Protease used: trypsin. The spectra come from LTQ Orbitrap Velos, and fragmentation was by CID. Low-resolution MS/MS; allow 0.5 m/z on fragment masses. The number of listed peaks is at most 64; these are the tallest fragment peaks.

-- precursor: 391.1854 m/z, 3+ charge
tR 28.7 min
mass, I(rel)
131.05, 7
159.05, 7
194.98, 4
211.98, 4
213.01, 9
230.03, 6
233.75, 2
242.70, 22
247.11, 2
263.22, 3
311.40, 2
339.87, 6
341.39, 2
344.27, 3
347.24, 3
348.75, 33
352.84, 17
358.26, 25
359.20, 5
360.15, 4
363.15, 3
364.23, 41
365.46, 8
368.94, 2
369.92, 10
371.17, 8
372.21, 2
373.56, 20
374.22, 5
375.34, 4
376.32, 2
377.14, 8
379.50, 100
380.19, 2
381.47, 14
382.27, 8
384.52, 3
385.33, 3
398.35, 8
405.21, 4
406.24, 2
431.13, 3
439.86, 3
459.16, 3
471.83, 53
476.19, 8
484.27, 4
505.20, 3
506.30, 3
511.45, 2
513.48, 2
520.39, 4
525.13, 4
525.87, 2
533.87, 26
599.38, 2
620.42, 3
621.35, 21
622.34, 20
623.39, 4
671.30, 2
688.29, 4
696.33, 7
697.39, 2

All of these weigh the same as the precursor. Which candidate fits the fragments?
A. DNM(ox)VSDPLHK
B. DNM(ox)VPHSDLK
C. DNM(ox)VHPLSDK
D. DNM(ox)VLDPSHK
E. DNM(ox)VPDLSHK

DNM(ox)VPDLSHK, option E.

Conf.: high, 99%
Fragment annotation: y3 = 371.17 | y4 = 484.27 | y4++ = 242.70 | y5 = 599.38 | y6 = 696.33 | y6++ = 348.75 | y7++ = 398.35 | y8++ = 471.83 | y9+++ = 352.84 | b2 = 230.03 | b3 = 377.14 | b4 = 476.19 | b6 = 688.29 | b2-NH3 = 213.01 | b4-NH3 = 459.16 | y3 13C = 372.21 | y6 13C = 697.39